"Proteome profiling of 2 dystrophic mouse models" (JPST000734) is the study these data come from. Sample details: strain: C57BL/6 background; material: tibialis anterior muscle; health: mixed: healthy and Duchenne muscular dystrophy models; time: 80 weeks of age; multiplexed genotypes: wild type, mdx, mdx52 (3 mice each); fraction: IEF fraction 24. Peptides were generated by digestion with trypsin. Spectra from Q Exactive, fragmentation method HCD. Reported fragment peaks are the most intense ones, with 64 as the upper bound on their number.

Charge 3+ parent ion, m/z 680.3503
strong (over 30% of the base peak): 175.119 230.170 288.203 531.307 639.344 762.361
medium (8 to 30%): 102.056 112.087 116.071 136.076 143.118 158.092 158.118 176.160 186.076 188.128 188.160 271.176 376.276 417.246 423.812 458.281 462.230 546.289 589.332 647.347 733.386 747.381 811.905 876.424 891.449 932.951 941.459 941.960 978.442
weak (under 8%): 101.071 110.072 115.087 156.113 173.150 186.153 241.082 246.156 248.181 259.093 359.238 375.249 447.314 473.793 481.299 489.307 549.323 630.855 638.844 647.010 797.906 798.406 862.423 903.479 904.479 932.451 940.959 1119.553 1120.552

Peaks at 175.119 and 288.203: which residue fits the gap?
The difference is 113.084, which corresponds to leucine or isoleucine (L/I), residue mass 113.084.

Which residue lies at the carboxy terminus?
Arginine, i.e. R.

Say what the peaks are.
| m/z | ion |
|---|---|
| 288.203 | y2 |
| 175.119 | y1 |
| 230.170 | tag ion |
| 639.344 | b6++ |
| 531.307 | b4++ |
| 762.361 | y6 |
| 158.092 | y1-NH3 |
| 811.905 | b9++ |
| 876.424 | b10++ |
| 458.281 | b1 |
| 978.442 | y8 |
| 747.381 | b8++ |
| 417.246 | y3 |
| 546.289 | y4 |
| 102.056 | immonium E |
| 271.176 | y2-NH3 |
| 112.087 | immonium R-NH3 |
| 241.082 | internal-EE-H2O |
| 259.093 | internal-EE |
| 489.307 | internal-MK(+229.16) |
| 473.793 | b3++ |

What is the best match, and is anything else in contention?
#1 (+229.16)-K(+100.02)MK(+229.16)DTDSEEEIR	85%

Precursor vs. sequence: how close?
A theoretical m/z of 680.3504 puts the error at -0.2 ppm.

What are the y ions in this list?
y1, y2, y3, y4, y6 and y8.